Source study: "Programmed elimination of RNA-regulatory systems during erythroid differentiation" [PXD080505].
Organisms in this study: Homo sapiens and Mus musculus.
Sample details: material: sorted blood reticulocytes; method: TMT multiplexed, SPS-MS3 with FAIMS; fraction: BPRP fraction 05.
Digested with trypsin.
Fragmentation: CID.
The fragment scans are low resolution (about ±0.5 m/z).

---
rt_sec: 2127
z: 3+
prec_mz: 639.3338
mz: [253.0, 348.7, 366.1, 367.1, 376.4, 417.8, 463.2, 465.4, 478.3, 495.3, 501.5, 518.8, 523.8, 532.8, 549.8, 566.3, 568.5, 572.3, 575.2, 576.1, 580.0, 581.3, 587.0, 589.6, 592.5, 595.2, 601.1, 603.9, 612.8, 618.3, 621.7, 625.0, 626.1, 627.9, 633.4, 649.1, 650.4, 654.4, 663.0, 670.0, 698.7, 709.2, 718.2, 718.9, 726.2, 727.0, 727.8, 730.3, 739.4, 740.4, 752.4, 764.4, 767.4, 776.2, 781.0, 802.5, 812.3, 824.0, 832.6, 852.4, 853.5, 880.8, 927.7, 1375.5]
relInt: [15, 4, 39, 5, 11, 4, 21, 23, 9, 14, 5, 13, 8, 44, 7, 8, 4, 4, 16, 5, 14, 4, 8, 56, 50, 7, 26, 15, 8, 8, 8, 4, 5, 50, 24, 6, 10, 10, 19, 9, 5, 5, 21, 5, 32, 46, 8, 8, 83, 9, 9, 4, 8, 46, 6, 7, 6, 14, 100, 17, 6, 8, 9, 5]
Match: DHLVNAYNHLFESK(tmt) (confident)
PTMs: a TMT 6/10/11-plex tag on K14
Matched intensity: 63%
Cleavages seen: 11 of 13
From protein: Peptidyl-prolyl cis-trans isomerase FKBP3 (Fkbp3, Q62446)
Protein positions: 57-70
Measured neutral mass: 1914.980 Da
Assignments:
253.0  b2
366.1  b3
367.1  b3 isotope
376.4  y1
463.2  y2
465.4  b4
495.3  y6^2+
523.8  b9-H2O^2+
532.8  b9^2+
575.2  y3-NH3
576.1  y3-NH3 isotope
589.6  b10^2+
592.5  y3
601.1  y13^3+
625.0  y8-H2O^2+
650.4  b6
663.0  b11^2+
726.2  y10^2+
739.4  y4
740.4  y4 isotope
776.2  y11^2+
832.6  y12^2+
852.4  y5
853.5  y5 isotope
927.7  b8